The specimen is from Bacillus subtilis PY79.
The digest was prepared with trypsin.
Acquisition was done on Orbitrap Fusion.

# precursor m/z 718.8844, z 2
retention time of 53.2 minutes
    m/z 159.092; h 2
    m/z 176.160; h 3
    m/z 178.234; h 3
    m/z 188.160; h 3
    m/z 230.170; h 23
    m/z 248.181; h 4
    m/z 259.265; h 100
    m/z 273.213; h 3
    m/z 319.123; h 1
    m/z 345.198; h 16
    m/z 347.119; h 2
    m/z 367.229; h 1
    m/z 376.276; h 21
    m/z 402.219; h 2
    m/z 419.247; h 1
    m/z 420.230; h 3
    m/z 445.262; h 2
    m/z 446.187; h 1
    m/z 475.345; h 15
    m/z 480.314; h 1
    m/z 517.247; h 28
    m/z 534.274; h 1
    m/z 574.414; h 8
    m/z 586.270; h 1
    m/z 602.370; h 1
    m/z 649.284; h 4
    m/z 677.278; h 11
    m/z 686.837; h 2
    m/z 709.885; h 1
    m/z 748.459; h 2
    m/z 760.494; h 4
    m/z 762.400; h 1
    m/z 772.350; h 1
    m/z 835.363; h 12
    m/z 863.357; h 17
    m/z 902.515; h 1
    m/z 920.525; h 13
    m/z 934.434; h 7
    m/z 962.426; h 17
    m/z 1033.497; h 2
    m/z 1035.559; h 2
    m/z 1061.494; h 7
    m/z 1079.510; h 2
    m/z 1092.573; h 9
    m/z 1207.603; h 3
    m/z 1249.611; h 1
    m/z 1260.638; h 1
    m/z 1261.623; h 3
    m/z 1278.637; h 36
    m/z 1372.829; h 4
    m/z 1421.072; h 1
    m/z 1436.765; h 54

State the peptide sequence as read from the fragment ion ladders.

A precursor at m/z 718.8844 with charge 2+ means a neutral mass of 1435.754 Da.

For the y series, read from the C-terminus and start from water plus a proton (19.018):
y1 376.276: +357.258 = K(+229.16)
y2 475.345: +99.069 = V
y3 574.414: +99.069 = V
y4 760.494: +186.080 = W
y5 920.525: +160.031 = C(+57.02)
y6 1035.559: +115.034 = tentatively D
y7 1092.573: +57.014 = G
MH+ minus the last y ion: 344.19 = D with the terminal +229.16

b-ion series, N-terminus onward, starting at 1.007 (a proton):
b1 345.198: +344.191 = D with the terminal +229.16
b2 402.219: +57.021 = G
b3 517.247: +115.028 = tentatively D
b4 677.278: +160.031 = C(+57.02)
b5 863.357: +186.079 = W
b6 962.426: +99.069 = V
b7 1061.494: +99.068 = V
From the last b ion to the whole peptide (MH+, less water): 357.26 = K(+229.16)

That gives [+229.1629]-DG(115.028 Da)C[+57.0215]WVVK[+229.1629]; these steps do not settle the rest.

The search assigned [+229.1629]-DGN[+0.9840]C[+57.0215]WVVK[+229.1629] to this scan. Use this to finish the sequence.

115.028: N[+0.9840], 115.027 by calculation
Its calculated mass is 1435.754 Da, and the precursor gives 1435.754.

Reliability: near certain, 99%
Labelled peaks: y(1) (376.28), y(2) (475.35), y(3) (574.41), y(4) (760.49), y(5) (920.53), y(6) (1035.56), y(7) (1092.57), b(1) (345.20), b(2) (402.22), b(3) (517.25), b(4) (677.28), b(5) (863.36), b(6) (962.43), b(7) (1061.49), a(4) (649.28), a(5) (835.36), a(6) (934.43), a(7) (1033.50), precursor-H2O 2+ (709.89), precursor (1436.77), internal C[+57.0215]WV (446.19), immonium W (159.09), cleaved tag (230.17)